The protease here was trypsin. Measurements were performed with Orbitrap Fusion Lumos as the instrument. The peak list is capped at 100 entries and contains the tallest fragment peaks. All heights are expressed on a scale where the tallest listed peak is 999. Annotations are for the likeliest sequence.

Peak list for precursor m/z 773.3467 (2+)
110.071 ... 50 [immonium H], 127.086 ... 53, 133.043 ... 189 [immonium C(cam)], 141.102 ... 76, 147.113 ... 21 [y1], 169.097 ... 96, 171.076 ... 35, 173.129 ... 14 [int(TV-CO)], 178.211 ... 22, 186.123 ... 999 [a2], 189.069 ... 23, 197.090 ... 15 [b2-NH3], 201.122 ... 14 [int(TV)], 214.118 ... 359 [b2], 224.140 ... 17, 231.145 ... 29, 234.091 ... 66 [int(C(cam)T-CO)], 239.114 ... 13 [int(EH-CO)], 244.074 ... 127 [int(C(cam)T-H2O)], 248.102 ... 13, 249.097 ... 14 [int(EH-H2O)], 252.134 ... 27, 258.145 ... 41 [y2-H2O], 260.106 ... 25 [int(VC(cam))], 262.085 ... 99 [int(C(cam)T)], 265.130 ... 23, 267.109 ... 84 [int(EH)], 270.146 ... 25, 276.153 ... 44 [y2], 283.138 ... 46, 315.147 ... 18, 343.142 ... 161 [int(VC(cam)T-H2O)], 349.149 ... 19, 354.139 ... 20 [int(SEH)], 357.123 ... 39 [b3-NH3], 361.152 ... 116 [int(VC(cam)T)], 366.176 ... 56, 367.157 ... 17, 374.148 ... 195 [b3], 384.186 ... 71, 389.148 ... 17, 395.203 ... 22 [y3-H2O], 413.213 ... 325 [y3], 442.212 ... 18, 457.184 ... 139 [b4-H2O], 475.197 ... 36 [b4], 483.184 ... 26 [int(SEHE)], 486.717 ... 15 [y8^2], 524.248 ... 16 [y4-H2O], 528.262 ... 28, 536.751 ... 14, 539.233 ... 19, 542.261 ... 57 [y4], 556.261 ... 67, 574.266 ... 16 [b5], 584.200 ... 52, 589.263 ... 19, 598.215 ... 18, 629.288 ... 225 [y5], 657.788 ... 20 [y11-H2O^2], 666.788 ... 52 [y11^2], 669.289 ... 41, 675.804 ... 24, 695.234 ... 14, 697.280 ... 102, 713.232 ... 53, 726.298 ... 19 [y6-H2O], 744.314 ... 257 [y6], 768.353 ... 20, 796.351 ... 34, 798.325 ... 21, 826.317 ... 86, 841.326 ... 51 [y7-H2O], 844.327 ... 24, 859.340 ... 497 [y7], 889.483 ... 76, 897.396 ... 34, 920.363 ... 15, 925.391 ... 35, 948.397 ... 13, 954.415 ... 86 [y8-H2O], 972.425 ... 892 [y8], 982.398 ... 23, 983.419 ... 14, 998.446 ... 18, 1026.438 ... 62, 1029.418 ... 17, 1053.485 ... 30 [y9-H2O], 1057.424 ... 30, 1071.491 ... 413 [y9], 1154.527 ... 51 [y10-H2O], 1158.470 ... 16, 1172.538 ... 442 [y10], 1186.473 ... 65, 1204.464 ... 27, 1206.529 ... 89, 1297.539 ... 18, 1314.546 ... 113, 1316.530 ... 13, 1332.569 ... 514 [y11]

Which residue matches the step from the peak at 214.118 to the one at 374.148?
A residue mass of 160.031, that of cysteine (C) with carbamidomethylation, matches the observed gap of 160.030.

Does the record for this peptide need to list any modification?
Yep: carbamidomethylation on C3.

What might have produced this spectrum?
NVC(cam)TVLDDSEHEK
Est. probability: 0.99